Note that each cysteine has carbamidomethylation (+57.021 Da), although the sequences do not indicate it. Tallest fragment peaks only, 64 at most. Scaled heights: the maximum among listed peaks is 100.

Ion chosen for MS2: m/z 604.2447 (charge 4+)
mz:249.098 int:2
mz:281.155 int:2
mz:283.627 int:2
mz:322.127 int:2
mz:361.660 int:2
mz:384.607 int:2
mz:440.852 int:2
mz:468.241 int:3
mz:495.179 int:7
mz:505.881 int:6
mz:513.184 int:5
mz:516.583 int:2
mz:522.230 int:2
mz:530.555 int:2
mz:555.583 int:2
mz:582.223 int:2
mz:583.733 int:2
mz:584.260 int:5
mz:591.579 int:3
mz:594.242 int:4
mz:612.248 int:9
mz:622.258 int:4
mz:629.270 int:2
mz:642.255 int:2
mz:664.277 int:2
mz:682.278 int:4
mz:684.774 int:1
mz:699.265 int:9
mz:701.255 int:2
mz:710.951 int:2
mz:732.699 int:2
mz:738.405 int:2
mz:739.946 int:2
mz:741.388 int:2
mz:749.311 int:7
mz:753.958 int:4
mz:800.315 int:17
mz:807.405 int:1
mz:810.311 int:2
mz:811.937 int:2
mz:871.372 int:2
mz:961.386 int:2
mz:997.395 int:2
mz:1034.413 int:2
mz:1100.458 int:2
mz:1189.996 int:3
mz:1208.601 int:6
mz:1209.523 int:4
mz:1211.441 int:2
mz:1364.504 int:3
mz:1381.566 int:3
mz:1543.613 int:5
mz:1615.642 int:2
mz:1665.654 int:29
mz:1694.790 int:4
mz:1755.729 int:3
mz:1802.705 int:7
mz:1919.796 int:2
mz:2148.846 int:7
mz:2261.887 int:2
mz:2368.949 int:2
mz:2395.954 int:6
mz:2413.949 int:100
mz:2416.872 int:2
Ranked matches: {"HQCSVHAECRDYATGFCCR": 0.99}
Modified residues: only the fixed ones; Molecular formula: C96H144N34O32S4; Explained intensity: 67%; Cleavages seen: 10 of 18; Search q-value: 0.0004; Source protein: Nidogen-1 (Nid1, P10493); Position in protein: 393-411; Protein's organism: Mus musculus; Neutral mass: 2412.950 Da
Labelled peaks: y3 (495.18) | y4 (642.26) | y5 (699.27) | y6 (800.32) | y8 (1034.41) | y13 (1665.65) | y14 (1802.71) | y17 (2148.85) | b4 (513.18) | b5 (612.25) | b6 (749.31) | b12 (1543.61) | b15^3 (591.58) | b16 (1919.80) | b2-NH3 (249.10) | b5-H2O (594.24) | b11-NH3^2 (682.28) | a5 (584.26) | precursor (2413.95)

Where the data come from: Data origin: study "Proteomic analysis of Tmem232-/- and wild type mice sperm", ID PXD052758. In terms of species, the sample is from Mus musculus. Recorded for this sample: material: sperm from caudal epididymis; time: 8 weeks old; multiplexed genotypes: Tmem232 knockout and wild type. Protein digestion was performed with trypsin. The mass spectrometer was timsTOF Pro. These are deconvoluted peaks, so an ion of higher charge, the precursor included, can appear at its 1+ m/z.